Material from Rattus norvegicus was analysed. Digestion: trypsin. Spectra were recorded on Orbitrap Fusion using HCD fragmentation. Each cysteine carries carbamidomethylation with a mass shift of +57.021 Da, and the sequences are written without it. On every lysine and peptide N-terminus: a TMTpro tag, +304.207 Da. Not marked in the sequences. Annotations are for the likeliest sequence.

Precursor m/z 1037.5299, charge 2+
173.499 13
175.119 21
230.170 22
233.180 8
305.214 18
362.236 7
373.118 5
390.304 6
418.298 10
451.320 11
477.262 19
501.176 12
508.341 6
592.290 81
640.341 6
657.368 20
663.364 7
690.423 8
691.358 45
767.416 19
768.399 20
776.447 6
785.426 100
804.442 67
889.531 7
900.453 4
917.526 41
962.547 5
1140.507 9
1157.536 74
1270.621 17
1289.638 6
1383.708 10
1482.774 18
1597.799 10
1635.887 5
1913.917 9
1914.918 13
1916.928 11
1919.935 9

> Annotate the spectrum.
175.119 → y1
657.368 → y6
785.426 → y7
900.453 → y8
1157.536 → y10
1270.621 → y11
1383.708 → y12
1482.774 → y13
1597.799 → y14
362.236 → b1
477.262 → b2
592.290 → b3
691.358 → b4
804.442 → b5
917.526 → b6
1289.638 → b9
640.341 → y6-NH3
767.416 → y7-H2O
768.399 → y7-NH3
1140.507 → y10-NH3
663.364 → a4
776.447 → a5
889.531 → a6
373.118 → int(PCD)
501.176 → int(PCDQ)
305.214 → intact tag

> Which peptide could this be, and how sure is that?
GDDVLLPCDQPSNLAR
ID confidence: firm

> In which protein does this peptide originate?
Semaphorin-4G (Sema4g, A6JHH1), residues 575 to 590.

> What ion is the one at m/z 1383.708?
m/z 1383.708 is y12: the last 12 residues (LLPCDQPSNLAR), charge 1+.